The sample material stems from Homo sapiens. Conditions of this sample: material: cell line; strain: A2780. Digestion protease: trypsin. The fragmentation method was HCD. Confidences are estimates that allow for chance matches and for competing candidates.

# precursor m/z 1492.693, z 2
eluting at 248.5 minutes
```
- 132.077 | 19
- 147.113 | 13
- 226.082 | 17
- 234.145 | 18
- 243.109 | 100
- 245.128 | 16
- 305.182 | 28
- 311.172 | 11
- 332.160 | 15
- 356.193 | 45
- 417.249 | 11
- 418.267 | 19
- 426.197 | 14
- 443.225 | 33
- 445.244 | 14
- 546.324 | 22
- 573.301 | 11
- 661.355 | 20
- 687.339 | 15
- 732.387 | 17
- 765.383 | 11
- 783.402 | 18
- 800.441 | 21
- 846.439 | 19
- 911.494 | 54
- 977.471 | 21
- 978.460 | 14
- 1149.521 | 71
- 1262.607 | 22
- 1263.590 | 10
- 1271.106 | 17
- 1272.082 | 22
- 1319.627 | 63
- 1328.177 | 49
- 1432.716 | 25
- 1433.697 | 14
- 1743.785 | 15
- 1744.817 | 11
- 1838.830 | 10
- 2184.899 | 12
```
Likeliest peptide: NQISPFISQMC[Carbamidomethyl]NMLGLGDMNADQLASK as its M+1 isotope
Assignment confidence: moderate, 80%
Also possible: NQISPFISQMC[Carbamidomethyl]N[Deamidated]MLGLGDMNADQLASK, very low, 5%
Either deamidation, or the instrument picked a heavier isotope.
Taxon: Homo sapiens
Ion assignments (best match):
y_1 147.113
y_2 234.145
y_3 305.182
y_4 418.267
y_5 546.324
y_6 661.355
y_7 732.387
y_8 846.439
y_9 977.471
y_11 1149.521
y_12 1262.607
y_13 1319.627
y_14 1432.716
b_2 243.109
b_3 356.193
b_4 443.225
b_2-NH3 226.082
b_4-NH3 426.197
b_7-NH3 783.402
internal PF 245.128
internal SPF 332.160
internal ISPF 445.244
internal PFISQ 573.301